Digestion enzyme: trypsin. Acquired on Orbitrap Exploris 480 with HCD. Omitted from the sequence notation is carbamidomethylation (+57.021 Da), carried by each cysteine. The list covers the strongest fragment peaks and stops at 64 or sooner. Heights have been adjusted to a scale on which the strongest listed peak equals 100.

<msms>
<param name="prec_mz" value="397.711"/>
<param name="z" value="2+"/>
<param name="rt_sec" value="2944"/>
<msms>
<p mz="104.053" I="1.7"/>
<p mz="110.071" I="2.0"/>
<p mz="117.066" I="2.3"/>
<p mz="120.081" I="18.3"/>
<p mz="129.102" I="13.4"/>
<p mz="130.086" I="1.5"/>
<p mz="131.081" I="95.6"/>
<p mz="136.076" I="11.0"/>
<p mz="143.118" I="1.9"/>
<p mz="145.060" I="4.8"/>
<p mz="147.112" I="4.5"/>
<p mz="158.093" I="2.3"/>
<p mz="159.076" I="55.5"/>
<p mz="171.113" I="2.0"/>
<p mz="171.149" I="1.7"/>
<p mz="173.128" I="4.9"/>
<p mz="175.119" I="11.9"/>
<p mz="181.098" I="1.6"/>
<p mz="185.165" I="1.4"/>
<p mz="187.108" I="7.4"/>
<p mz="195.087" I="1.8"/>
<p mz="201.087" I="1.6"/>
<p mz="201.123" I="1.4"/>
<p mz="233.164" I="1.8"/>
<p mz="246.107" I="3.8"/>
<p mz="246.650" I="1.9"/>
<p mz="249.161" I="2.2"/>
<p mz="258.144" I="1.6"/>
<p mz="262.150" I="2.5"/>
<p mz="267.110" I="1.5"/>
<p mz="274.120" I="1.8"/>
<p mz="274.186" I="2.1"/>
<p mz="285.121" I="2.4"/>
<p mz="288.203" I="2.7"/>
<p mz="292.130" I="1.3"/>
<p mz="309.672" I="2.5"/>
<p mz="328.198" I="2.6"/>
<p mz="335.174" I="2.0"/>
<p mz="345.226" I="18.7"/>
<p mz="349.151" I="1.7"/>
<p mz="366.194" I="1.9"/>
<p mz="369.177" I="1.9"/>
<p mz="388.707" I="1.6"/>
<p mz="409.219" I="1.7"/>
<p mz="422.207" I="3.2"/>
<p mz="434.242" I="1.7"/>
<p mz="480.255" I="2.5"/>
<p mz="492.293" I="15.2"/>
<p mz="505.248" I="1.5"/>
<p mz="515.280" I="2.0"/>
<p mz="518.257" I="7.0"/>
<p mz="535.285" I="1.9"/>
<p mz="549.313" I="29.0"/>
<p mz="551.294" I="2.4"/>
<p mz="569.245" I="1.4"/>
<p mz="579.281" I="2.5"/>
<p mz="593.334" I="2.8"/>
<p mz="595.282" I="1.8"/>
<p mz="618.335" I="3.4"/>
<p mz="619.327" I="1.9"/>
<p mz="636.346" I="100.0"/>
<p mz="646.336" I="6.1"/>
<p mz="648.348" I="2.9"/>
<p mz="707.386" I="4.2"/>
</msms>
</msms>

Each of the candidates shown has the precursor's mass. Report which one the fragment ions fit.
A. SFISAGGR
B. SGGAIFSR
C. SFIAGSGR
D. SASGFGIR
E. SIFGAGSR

Final answer: D, SASGFGIR.

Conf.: 99%
Fragment ions: 175.119 y1 | 288.203 y2 | 345.226 y3 | 492.293 y4 | 246.650 y4 2+ | 549.313 y5 | 636.346 y6 | 707.386 y7 | 159.076 b2 | 246.107 b3 | 158.093 y1-NH3 | 328.198 y3-NH3 | 618.335 y6-H2O | 309.672 y6-H2O 2+ | 285.121 b4-H2O | 131.081 a2 | 388.707 parent-H2O 2+ | 117.066 internal SG-CO | 143.118 internal GI-CO | 145.060 internal SG | 171.113 internal GI | 274.120 internal SGF-H2O | 292.130 internal SGF | 349.151 internal SGFG | 120.081 imm(F)
Another precursor seems to contribute: M[Oxidation]PAAFSR/2 at m/z 398.19, with 262.150 y2 | 409.219 y3 | 480.255 y4 | 551.294 y5 | 648.348 y6